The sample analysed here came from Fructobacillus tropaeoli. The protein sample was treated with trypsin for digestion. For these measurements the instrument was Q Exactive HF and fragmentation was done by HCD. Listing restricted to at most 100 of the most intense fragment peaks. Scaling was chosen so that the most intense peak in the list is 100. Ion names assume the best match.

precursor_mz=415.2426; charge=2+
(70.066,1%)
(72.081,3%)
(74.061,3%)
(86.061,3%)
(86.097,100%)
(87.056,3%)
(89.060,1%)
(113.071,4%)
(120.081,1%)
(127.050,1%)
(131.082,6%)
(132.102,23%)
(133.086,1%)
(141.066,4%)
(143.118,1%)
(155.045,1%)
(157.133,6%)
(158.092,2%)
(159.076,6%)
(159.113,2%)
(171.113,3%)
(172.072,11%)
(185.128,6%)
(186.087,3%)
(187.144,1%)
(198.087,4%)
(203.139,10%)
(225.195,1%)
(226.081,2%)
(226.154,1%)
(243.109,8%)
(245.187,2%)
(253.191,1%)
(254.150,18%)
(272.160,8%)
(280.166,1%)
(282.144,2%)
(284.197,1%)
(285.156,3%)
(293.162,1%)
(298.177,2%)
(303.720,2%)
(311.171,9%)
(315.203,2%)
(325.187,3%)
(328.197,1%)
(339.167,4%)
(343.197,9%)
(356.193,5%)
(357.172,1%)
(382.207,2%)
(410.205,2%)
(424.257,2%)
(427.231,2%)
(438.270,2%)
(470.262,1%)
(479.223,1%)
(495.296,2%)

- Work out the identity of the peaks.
  imm. T: 74.06
imm. L/I: 86.10
imm. N: 87.06
a2: 131.08
y1: 132.10
b2-18: 141.07
int IG-28: 143.12
int NA-28: 158.09
b2: 159.08
int IG: 171.11
int GN: 172.07
y2-18: 185.13
int NA: 186.09
y2: 203.14
int GNA: 243.11
b3-18: 254.15
b3: 272.16
int IGN: 285.16
a4: 315.20
b4-18: 325.19
b4: 343.20
y4-18: 356.19
b5-18: 438.27
y5-17: 470.26
b6-18: 495.30

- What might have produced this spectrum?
  GTLAIGNAL
Posterior probability: 98%
Lower-ranked matches: -

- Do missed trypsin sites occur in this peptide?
  Zero.

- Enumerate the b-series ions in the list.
  b2, b3 and b4.

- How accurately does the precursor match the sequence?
  Referenced to the computed m/z of 415.2425, the error is +0.2 ppm.

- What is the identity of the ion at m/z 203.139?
  m/z 203.139 is due to y2, that is, the last 2 residues (AL), charge 1+.